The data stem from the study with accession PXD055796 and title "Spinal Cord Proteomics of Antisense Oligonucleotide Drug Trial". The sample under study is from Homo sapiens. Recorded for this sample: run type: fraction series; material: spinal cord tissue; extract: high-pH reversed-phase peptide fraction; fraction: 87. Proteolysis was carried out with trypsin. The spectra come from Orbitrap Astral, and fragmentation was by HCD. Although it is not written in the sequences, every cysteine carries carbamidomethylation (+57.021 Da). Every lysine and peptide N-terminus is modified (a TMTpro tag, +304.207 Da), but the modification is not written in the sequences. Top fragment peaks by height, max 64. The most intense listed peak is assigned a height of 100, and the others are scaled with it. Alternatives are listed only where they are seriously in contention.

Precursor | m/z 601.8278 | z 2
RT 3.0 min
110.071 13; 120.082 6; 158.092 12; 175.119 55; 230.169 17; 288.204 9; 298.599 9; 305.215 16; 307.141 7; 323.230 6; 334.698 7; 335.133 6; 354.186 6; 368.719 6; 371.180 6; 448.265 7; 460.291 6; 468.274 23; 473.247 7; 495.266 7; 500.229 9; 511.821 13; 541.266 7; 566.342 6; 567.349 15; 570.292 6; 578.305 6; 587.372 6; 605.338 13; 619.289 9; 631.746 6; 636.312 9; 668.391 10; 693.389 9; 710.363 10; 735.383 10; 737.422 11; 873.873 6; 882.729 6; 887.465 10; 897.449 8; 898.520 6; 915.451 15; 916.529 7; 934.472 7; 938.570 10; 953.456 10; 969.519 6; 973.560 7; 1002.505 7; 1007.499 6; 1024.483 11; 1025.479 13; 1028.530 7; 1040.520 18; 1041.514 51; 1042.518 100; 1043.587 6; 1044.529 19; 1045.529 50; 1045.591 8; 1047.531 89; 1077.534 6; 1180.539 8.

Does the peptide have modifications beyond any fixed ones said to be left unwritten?
No.

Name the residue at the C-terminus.
Arginine (R)

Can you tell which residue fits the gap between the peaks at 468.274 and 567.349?
They sit 99.075 apart, and that matches valine (V) (residue mass 99.068).

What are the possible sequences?
YVTSCLR
Confidence: 0.98

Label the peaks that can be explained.
y1-NH3	158.092
y1	175.119
y2	288.204
whole tag	305.215
b1	468.274
b2	567.349
y5-NH3	619.289
y5	636.312
b3	668.391
y6	735.383
b4-H2O	737.422
a5	887.465
b5-H2O	897.449
b5	915.451
b6	1028.530

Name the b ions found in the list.
b1, b2, b3, b5 and b6.